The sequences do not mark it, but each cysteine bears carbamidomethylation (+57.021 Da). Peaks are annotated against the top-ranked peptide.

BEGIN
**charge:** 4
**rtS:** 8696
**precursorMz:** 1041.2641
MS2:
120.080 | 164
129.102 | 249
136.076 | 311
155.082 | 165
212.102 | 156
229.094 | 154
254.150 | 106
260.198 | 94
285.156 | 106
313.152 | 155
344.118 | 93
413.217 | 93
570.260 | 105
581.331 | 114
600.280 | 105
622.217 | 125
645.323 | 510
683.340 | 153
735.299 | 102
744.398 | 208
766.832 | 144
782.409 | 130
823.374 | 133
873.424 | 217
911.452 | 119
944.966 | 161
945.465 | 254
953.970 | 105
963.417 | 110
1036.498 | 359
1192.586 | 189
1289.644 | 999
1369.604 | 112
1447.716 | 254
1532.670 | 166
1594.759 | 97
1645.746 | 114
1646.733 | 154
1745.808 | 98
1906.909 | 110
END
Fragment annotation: 260.198: y(2) | 581.331: y(5) | 744.398: y(6) | 873.424: y(7) | 1036.498: y(8) | 1192.586: y(10) | 1289.644: y(11) | 645.323: y(11)++ | 1447.716: y(13) | 1594.759: y(14) | 1906.909: y(17) | 953.970: y(17)++ | 229.094: b(2) | 344.118: b(3) | 622.217: b(5) | 735.299: b(6) | 963.417: b(8) | 1369.604: b(11) | 1532.670: b(12) | 766.832: b(12)++ | 1645.746: b(13) | 823.374: b(13)++ | 129.102: y(1)-H2O | 944.966: y(17)-H2O++ | 945.465: y(17)-NH3++ | 155.082: internal PG | 212.102: internal PN | 254.150: internal PGV | 285.156: internal GVGA | 313.152: internal PNT | 570.260: internal KYDY | 120.080: imm. F | 136.076: imm. Y
Sequences that fit:
* NNDYDLDLKYDYLVVGVGAQPNTFGTPGVYEYSSFLK (prob. 0.90)
Molecular formula: C192H277N43O61; Precursor error: +9.1 ppm; Matched intensity: 88%; Backbone bonds with an ion: 18 of 36; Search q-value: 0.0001; From protein: External NADH-ubiquinone oxidoreductase 1, mitochondrial (NDE1, P40215); Position in protein: 206-242; Species: Saccharomyces cerevisiae; Stretches of unproven order: Y4-D5, D7-L8, K9-D11, V14-Q20, P21-T23, G25-T26, G28-V29, S33-F35, L36-K37

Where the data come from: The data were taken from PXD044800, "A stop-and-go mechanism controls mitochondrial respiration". This sample is of Saccharomyces cerevisiae origin. Protein digestion was performed with trypsin. Spectrometer: Orbitrap Exploris 480.